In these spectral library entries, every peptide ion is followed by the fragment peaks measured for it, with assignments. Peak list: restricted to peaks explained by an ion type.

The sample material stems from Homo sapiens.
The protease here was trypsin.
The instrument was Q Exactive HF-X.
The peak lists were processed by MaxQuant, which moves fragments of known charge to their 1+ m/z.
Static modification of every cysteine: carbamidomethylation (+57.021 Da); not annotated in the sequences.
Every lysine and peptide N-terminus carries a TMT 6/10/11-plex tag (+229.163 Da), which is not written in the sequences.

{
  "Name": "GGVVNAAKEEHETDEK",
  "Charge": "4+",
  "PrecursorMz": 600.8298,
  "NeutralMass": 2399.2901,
  "mz": [102.055, 110.072, 158.093, 186.088, 214.119, 230.171, 239.115, 249.099, 267.110, 344.217, 376.277, 378.142, 396.153, 415.288, 429.304, 443.283, 487.309, 505.320, 542.352, 558.347, 616.352, 620.347, 656.395, 687.390, 703.383, 721.395, 727.432, 798.470, 832.428, 850.439, 987.497, 1127.734, 1138.701, 1155.729, 1256.776, 1267.744, 1284.772, 1385.820, 1396.792, 1413.815, 1522.879, 1533.859, 1550.874, 1602.848, 1651.924, 1673.881, 1679.918, 1744.925, 1762.951, 1858.965],
  "I": [14, 90, 5, 3, 5, 85, 7, 9, 16, 14, 40, 4, 3, 15, 5, 51, 15, 44, 37, 4, 4, 25, 34, 3, 3, 50, 16, 5, 9, 27, 14, 7, 5, 28, 15, 3, 49, 40, 6, 100, 15, 3, 29, 5, 3, 3, 13, 5, 3, 4],
  "assignment": ["E immonium", "H immonium", "internal-NA-CO", "internal-NA", "internal-VN", "whole tag", "internal-EH-CO", "internal-EH-H2O", "internal-EH", "b(2)", "y(1)", "internal-EEH-H2O", "internal-EEH", "a(3)", "internal-AK", "b(3)", "y(2)-H2O", "y(2)", "b(4)", "internal-AKE", "internal-KEE", "y(3)", "b(5)", "internal-AKEE", "y(4)-H2O", "y(4)", "b(6)", "b(7)", "y(5)-H2O", "y(5)", "y(6)", "a(8)", "b(8)-NH3", "b(8)", "a(9)", "b(9)-NH3", "b(9)", "a(10)", "b(10)-NH3", "b(10)", "a(11)", "b(11)-NH3", "b(11)", "y(9)", "a(12)", "y(10)", "b(12)", "y(11)", "b(13)-H2O", "y(12)"]
}
Est. probability: 0.99

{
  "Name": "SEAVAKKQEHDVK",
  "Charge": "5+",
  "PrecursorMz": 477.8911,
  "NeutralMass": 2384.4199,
  "mz": [101.071, 102.055, 110.071, 230.171, 253.094, 317.204, 376.277, 418.251, 429.304, 474.491, 475.345, 489.288, 517.283, 590.372, 616.352, 727.432, 786.561, 914.621, 1026.631, 1044.651, 1373.911, 1401.906, 1501.969, 1529.965, 1631.013, 1641.980, 1659.008, 1768.074, 1770.087, 1796.067, 1911.094, 1940.196],
  "I": [3, 6, 67, 78, 8, 5, 83, 3, 4, 4, 50, 5, 34, 45, 10, 17, 10, 6, 3, 8, 12, 34, 24, 45, 64, 5, 100, 12, 11, 23, 51, 3],
  "assignment": ["Q immonium", "E immonium", "H immonium", "whole tag", "internal-HD", "b(1)", "y(1)", "a(2)", "internal-AK", "precursor-NH3^5", "y(2)", "a(3)", "b(3)", "y(3)", "b(4)", "y(4)", "internal-AKK", "internal-AKKQ", "b(6)-H2O", "b(6)", "a(7)", "b(7)", "a(8)", "b(8)", "a(9)", "b(9)-NH3", "b(9)", "a(10)", "y(9)", "b(10)", "b(11)", "y(11)"]
}
Est. probability: 0.99

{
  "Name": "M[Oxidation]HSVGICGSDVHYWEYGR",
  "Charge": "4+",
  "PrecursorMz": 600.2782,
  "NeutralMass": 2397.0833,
  "mz": [104.053, 110.071, 112.087, 133.043, 136.076, 158.093, 159.092, 159.113, 175.119, 187.108, 215.115, 218.060, 225.099, 230.171, 232.141, 237.135, 273.135, 301.131, 305.092, 316.130, 322.157, 350.151, 377.206, 378.178, 395.205, 420.119, 450.267, 479.193, 486.271, 514.266, 524.248, 537.300, 573.303, 583.287, 672.371, 682.355, 693.390, 700.367, 710.327, 739.378, 757.388, 873.391, 1010.451, 1109.519, 1289.584, 1368.600, 1528.632],
  "I": [7, 100, 6, 24, 21, 10, 4, 9, 39, 4, 7, 10, 4, 73, 9, 11, 9, 10, 7, 4, 4, 6, 9, 7, 26, 22, 13, 4, 4, 48, 16, 36, 24, 36, 14, 6, 28, 6, 48, 4, 34, 60, 44, 11, 5, 7, 6],
  "assignment": ["M immonium", "H immonium", "R-NH3 immonium", "C(cam) immonium", "Y immonium", "y(1)-NH3", "W immonium", "internal-SV-CO", "y(1)", "internal-SV", "y(2)-NH3", "internal-CG", "internal-HS", "whole tag", "y(2)", "internal-VH", "internal-HY-CO", "internal-HY", "internal-CGS", "internal-WE", "internal-YW-CO", "internal-YW", "b(1)", "y(3)-NH3", "y(3)", "internal-CGSD", "b(2)-CH4SO", "internal-YWE", "a(2)", "b(2)", "y(4)", "b(3)-CH4SO", "a(3)", "b(3)-H2O", "a(4)", "b(4)-H2O", "b(5)-CH4SO", "b(4)", "y(5)", "b(5)-H2O", "b(5)", "y(6)", "y(7)", "y(8)", "b(10)", "y(11)", "y(12)"]
}
Est. probability: 0.99

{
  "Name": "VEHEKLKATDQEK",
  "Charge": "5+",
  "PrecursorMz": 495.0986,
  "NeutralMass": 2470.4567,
  "mz": [101.071, 102.055, 110.072, 230.171, 244.158, 301.244, 329.240, 376.277, 429.304, 430.287, 458.282, 487.309, 505.320, 567.347, 595.342, 615.369, 616.352, 633.378, 645.380, 696.390, 724.385, 748.405, 828.609, 957.655, 1053.648, 1063.635, 1081.643, 1166.732, 1194.728, 1523.992, 1533.975, 1551.987, 1595.027, 1623.023, 1696.076, 1706.062, 1724.077, 1731.067, 1748.094, 1821.087, 1839.100, 1877.140, 1939.161, 1967.158],
  "I": [4, 12, 37, 100, 3, 4, 10, 62, 2, 5, 37, 12, 22, 12, 34, 4, 27, 5, 4, 4, 19, 2, 2, 3, 2, 3, 40, 7, 10, 11, 3, 49, 5, 21, 4, 11, 5, 3, 6, 12, 76, 4, 3, 6],
  "assignment": ["Q immonium", "E immonium", "H immonium", "whole tag", "y(2)-H2O++", "a(1)", "b(1)", "y(1)", "internal-KA", "a(2)", "b(2)", "y(2)-H2O", "y(2)", "a(3)", "b(3)", "y(3)-H2O", "y(3)-NH3", "y(3)", "internal-KATD", "a(4)", "b(4)", "y(4)", "internal-KLK", "internal-EKLK", "a(5)", "b(5)-H2O", "b(5)", "a(6)", "b(6)", "a(7)", "b(7)-H2O", "b(7)", "a(8)", "b(8)", "a(9)", "b(9)-H2O", "b(9)", "y(9)-NH3", "y(9)", "b(10)-H2O", "b(10)", "y(10)", "a(11)", "b(11)"]
}
Est. probability: 0.99

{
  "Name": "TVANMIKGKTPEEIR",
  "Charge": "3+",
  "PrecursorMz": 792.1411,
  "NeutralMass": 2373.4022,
  "mz": [112.087, 158.093, 175.119, 230.171, 288.204, 303.224, 331.219, 402.293, 417.247, 430.287, 501.324, 556.367, 615.369, 643.343, 746.409, 859.494, 1158.671, 1216.753, 1515.930, 1732.082, 1760.055, 1874.100, 1945.138, 1958.179, 2044.204, 2059.222, 2087.220, 2200.301, 2374.419],
  "I": [1, 2, 17, 22, 17, 2, 6, 1, 3, 3, 3, 1, 3, 4, 3, 2, 4, 2, 3, 2, 1, 2, 4, 4, 6, 3, 10, 1, 100],
  "assignment": ["R-NH3 immonium", "y(1)-NH3", "y(1)", "whole tag", "y(2)", "a(1)", "b(1)", "a(2)", "y(3)", "b(2)", "b(3)", "internal-KTP", "b(4)", "y(5)", "b(5)", "b(6)", "y(8)", "b(7)", "y(9)", "b(10)", "y(11)", "y(12)", "y(13)", "b(12)", "y(14)", "a(13)", "b(13)", "b(14)", "precursor"]
}
Est. probability: 0.99

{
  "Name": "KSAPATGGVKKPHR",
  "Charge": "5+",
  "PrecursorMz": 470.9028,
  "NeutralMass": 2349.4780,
  "mz": [110.071, 112.087, 157.109, 158.093, 175.119, 230.171, 392.205, 409.232, 467.502, 564.843, 587.429, 660.422, 674.461, 717.504, 745.498, 913.589, 1279.835, 1336.860, 1437.907, 1508.947, 1605.998, 1914.274, 1942.266, 2148.387, 2176.369],
  "I": [12, 7, 3, 6, 59, 100, 4, 11, 4, 3, 7, 3, 9, 22, 32, 9, 5, 6, 16, 5, 47, 11, 21, 25, 52],
  "assignment": ["H immonium", "R-NH3 immonium", "y(1)-H2O", "y(1)-NH3", "y(1)", "whole tag", "y(3)-NH3", "y(3)", "precursor-NH3^5", "b(8)++", "b(1)", "y(8)-NH3++", "b(2)", "a(3)", "b(3)", "b(5)", "y(7)", "y(8)", "y(9)", "y(10)", "y(11)", "a(11)", "b(11)", "a(13)", "b(13)"]
}
Est. probability: 0.99